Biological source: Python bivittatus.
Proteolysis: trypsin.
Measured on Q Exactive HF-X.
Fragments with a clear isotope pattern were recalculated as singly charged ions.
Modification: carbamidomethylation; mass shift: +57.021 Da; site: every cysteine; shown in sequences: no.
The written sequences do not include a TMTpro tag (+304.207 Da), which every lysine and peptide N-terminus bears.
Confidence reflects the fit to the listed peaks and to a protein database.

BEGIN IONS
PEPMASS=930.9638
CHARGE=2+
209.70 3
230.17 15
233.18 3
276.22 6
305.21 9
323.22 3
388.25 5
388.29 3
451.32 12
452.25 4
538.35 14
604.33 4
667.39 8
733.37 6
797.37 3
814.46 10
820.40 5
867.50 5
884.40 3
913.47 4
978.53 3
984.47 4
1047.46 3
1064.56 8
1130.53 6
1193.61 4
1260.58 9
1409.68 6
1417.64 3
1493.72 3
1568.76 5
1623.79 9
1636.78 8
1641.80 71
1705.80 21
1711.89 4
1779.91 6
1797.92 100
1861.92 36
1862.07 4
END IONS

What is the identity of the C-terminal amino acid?
It is lysine (K).

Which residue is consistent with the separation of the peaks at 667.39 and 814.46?
The residue matching the gap of 147.07 is phenylalanine (F), residue mass 147.07.

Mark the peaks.
451.32 [y1], 538.35 [y2], 667.39 [y3], 814.46 [y4], 1064.56 [y6], 1193.61 [y7], 1409.68 [y9], 452.25 [b1], 797.37 [b4], 884.40 [b5], 1047.46 [b6], 604.33 [b3-CH4SO], 733.37 [b4-CH4SO], 820.40 [b5-CH4SO], 1130.53 [b7-CH4SO], 305.21 [cleaved tag]

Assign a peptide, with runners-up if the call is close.
M(ox)SEESYFESK
Assignment confidence: confident, 99%

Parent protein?
Mitogen-activated protein kinase kinase kinase 20 isoform X2 (MAP3K20, A0A9F2N4J0), residues 338 to 347.

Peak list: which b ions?
b1, b4, b5 and b6.